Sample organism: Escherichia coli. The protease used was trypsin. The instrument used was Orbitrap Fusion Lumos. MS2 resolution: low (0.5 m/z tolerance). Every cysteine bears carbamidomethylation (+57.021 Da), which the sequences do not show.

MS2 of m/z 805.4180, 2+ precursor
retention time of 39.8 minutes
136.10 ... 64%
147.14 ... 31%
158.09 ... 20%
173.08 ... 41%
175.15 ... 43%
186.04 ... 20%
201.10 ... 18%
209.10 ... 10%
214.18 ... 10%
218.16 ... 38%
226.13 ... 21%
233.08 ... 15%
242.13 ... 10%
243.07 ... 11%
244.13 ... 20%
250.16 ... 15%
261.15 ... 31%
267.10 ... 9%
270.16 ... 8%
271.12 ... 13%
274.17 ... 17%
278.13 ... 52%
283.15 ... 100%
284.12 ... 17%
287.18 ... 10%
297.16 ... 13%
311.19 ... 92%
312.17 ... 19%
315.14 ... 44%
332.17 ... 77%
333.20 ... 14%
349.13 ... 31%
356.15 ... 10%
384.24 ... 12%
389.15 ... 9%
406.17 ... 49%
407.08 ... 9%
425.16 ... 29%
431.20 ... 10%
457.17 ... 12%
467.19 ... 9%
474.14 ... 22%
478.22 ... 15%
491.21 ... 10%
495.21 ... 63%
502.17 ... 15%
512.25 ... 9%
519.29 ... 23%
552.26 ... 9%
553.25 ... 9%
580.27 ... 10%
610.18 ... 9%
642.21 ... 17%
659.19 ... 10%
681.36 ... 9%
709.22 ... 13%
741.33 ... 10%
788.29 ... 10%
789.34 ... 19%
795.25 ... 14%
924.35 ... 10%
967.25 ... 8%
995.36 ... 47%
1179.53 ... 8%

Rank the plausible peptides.
1. TVNAGHETNALAVANK | 0.99

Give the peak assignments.
147.14 y1 +K; 261.15 y2 +N; 332.17 y3 +A; 431.20 y4 +V; 502.17 y5 +A; 201.10 b2 +TV; 315.14 b3 +N; 580.27 b6 +AGH; 709.22 b7 +E; 924.35 b9 +TN; 995.36 b10 +A; 1179.53 b12 +LA; 244.13 y2-NH3; 297.16 b3-H2O; 425.16 b5-H2O; 173.08 a2; 287.18 a3; 552.26 a6; 681.36 a7

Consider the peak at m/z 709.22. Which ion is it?
Peak at m/z 709.22, assigned b7: the first 7 residues (TVNAGHE), charge 1+.

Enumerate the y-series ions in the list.
y1, y2, y3, y4 and y5.

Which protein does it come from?
Phosphonates-binding periplasmic protein (phnD, P16682), residues 178 to 193.

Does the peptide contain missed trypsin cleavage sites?
Zero.